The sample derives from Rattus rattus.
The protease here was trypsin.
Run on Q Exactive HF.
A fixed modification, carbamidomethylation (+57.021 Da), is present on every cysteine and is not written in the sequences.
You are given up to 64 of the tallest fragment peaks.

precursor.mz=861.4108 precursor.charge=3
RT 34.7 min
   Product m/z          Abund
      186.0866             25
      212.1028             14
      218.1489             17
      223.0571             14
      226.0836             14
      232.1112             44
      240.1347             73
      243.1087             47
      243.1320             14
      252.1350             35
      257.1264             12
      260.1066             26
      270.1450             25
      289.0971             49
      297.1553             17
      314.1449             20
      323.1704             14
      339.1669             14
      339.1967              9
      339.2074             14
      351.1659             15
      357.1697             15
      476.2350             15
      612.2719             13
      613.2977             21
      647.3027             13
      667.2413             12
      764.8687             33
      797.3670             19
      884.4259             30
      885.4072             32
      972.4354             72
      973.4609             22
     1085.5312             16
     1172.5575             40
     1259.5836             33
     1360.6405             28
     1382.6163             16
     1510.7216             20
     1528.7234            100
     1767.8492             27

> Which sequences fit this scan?
1. GQGACVLEPAAPATSSLSGSQHEEAK (confidence 0.99)

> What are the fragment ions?
186.0866 is b2 | 218.1489 is y2 | 226.0836 is b3-NH3 | 232.1112 is CV-CO internal | 240.1347 is PAA internal | 243.1087 is b3 | 243.1320 is LE internal | 252.1350 is PAT-H2O internal | 257.1264 is QGA internal | 260.1066 is CV internal | 270.1450 is PAT internal | 289.0971 is GAC internal | 314.1449 is b4 | 476.2350 is y4 | 613.2977 is y5 | 764.8687 is y15++ | 797.3670 is b8-H2O | 884.4259 is y18++ | 885.4072 is y8 | 972.4354 is y9 | 1085.5312 is y10 | 1172.5575 is y11 | 1259.5836 is y12 | 1360.6405 is y13 | 1510.7216 is y15-H2O | 1528.7234 is y15 | 1767.8492 is y18

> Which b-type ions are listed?
b2, b3 and b4.

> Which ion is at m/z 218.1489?
mz=218.1489; ion=y2; description=the last 2 residues (AK), charge 1+